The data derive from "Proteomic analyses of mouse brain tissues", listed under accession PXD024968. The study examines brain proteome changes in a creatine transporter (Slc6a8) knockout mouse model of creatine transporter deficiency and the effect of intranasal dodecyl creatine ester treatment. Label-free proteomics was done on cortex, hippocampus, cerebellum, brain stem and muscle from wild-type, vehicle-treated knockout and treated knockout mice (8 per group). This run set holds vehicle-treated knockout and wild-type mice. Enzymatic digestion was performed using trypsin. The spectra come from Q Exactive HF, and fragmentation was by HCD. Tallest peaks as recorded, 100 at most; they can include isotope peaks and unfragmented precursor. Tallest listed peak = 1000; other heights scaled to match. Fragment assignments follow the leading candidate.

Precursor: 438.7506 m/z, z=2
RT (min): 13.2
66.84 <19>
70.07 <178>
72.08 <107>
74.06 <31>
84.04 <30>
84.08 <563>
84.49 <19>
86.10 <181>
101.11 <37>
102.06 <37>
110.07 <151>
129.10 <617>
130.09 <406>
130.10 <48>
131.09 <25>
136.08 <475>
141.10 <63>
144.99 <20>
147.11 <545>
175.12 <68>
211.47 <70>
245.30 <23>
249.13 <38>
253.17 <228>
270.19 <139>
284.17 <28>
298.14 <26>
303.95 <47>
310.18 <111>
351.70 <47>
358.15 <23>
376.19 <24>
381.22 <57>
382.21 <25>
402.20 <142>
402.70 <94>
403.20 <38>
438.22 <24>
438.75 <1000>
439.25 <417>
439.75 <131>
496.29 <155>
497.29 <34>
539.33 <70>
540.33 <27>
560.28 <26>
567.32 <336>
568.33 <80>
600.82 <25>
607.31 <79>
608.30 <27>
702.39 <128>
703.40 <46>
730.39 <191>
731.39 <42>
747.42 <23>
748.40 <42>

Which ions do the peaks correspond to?
438.75  p++
129.10  y(1)-H2O
84.08  imm K-NH3
147.11  y(1)
136.08  imm Y
439.25  p++ isotope
130.09  y(1)-NH3
567.32  b(5)
253.17  b(2)-NH3
730.39  b(6)
86.10  imm L/I
70.07  imm P
496.29  b(4)
270.19  b(2)
439.75  p++ 2nd isotope
702.39  a(6)
310.18  y(2)
568.33  b(5) isotope
607.31  y(5)
539.33  a(5)
381.22  y(3)
130.10  y(1)-H2O isotope
703.40  a(6) isotope
731.39  b(6) isotope
101.11  imm K
102.06  imm E
497.29  b(4) isotope
84.04  imm E-H2O
284.17  b(5)++
540.33  a(5) isotope
298.14  int. PEA
131.09  y(1)-NH3 isotope

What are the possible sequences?
IRPEAYK, confident, 99%

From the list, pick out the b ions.
b2, b4, b5 and b6.

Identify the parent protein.
Nebulin (Neb, A0A571BF58), residues 4388 to 4394; number of other genes with the same peptide: 1.

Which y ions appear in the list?
y1, y2, y3 and y5.